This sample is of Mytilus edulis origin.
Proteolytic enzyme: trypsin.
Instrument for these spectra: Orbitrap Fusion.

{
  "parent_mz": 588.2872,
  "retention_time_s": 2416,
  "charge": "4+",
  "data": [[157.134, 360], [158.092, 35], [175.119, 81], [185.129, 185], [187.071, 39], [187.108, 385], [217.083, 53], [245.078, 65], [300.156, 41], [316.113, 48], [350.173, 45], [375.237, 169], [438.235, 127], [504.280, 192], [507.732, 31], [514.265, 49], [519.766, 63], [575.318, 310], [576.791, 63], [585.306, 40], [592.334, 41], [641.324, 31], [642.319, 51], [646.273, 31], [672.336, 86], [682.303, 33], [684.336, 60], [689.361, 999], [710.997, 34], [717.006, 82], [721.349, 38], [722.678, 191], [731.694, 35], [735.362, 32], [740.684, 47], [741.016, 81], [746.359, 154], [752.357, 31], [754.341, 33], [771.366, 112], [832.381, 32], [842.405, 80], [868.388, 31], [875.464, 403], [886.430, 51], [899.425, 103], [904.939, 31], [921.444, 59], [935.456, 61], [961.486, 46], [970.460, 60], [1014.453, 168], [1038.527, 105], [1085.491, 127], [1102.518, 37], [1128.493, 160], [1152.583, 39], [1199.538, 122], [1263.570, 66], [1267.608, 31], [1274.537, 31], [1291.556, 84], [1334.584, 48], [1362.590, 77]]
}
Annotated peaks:
175.119	y1
375.237	y3
504.280	y4
575.318	y5
689.361	y6
875.464	y7
438.235	y7 2+
1038.527	y8
519.766	y8 2+
1152.583	y9
576.791	y9 2+
1267.608	y10
904.939	y14 2+
961.486	y15 2+
641.324	y15 3+
684.336	y16 3+
722.678	y17 3+
746.359	y18 3+
185.129	b2
300.156	b3
158.092	y1-NH3
672.336	y6-NH3
754.341	y12-NH3 2+
157.134	a2
187.071	internal AD
217.083	internal ES
245.078	internal DE
350.173	internal YK[+58.0055]
514.265	internal DELR
Assignment: LADELRQEQDNYK[+58.0055]NAESLR, fair
Observed mass: 2349.120 Da